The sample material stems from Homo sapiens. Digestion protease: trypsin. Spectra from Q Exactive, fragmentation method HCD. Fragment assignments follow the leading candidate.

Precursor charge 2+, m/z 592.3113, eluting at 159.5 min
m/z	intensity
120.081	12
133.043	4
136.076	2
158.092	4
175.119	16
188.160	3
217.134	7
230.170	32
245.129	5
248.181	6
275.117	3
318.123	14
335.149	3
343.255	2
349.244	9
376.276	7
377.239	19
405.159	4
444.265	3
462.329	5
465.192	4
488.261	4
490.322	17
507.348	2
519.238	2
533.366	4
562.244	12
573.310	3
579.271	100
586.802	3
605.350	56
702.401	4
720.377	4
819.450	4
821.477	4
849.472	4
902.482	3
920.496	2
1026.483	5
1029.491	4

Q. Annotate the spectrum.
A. y_1 +R 175.12 | y_2 +C[Carbamidomethyl] 335.15 | y_4 +PF 579.27 | b_1 +[TMT6plex]-F 377.24 | b_2 +I 490.32 | b_3 +D 605.35 | b_4 +P 702.40 | b_5 +F 849.47 | y_1-17 158.09 | y_2-17 318.12 | y_3-17 465.19 | y_4-17 562.24 | a_1 349.24 | a_2 462.33 | a_5 821.48 | int. PF-28 217.13 | int. PF 245.13 | int. PFC[Carbamidomethyl] 405.16 | F immonium 120.08 | C(cam) immonium 133.04 | cleaved tag 230.17

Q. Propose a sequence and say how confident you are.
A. [TMT6plex]-FIDPFC[Carbamidomethyl]R [99%]